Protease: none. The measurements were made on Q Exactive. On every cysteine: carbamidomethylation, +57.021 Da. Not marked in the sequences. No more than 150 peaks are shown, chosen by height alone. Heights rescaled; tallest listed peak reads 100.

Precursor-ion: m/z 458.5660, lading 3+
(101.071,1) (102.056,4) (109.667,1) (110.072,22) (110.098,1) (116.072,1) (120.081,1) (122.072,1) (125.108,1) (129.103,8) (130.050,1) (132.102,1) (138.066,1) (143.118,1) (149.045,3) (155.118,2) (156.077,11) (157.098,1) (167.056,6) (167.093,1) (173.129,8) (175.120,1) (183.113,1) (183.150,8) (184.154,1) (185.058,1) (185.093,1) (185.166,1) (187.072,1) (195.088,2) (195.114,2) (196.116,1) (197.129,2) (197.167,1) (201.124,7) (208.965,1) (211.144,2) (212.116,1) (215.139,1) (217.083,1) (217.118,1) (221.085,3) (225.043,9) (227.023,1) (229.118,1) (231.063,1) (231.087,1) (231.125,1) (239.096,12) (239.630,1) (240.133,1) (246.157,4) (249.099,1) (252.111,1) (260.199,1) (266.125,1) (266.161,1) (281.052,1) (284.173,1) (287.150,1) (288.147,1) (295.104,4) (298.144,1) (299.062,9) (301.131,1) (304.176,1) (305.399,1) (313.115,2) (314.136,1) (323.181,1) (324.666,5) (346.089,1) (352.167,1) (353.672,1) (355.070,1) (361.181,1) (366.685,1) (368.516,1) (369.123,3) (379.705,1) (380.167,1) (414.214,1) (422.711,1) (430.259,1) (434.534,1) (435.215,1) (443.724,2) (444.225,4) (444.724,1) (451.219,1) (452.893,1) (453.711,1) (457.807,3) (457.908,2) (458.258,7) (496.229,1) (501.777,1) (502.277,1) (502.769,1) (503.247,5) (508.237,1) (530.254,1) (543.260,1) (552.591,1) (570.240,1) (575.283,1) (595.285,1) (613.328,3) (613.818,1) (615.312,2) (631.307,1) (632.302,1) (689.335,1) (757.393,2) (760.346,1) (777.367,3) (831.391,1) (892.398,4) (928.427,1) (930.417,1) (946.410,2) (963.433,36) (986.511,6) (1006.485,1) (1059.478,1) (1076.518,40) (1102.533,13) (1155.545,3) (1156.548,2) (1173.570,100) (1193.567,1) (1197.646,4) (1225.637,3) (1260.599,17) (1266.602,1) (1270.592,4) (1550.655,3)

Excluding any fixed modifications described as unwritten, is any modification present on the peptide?
No reportable modification.

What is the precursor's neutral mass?
First m/z − 1.00728, then × 3: 1372.676 Da.

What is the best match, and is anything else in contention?
LSPLGEEMRDRA (prob. 99%)

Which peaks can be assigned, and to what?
{"1173.57": "y10", "1076.52": "y9", "963.43": "y8", "1260.60": "y11", "183.15": "internal PL-CO", "173.13": "a2", "201.12": "b2", "324.67": "y5(2+)", "246.16": "y2", "102.06": "E immonium", "777.37": "y6", "946.41": "y8-NH3", "211.14": "internal PL", "157.10": "internal SP-CO", "530.25": "y9-NH3(2+)", "183.11": "b2-H2O", "760.35": "y6-NH3", "185.09": "internal SP", "452.89": "p-NH3(3+)", "453.71": "y7(2+)", "187.07": "internal GE", "361.18": "y3", "288.15": "internal MR", "184.15": "internal PL-CO+i"}

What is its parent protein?
Apolipoprotein A-I (APOA1, P02647), residues 165 to 176.

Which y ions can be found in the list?
y2, y3, y5, y6, y7, y8, y9, y10 and y11.

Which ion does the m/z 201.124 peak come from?
The peak at m/z 201.124 is assigned to b2, which represents the first 2 residues (LS), charge 1+.

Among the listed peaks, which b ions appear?
b2.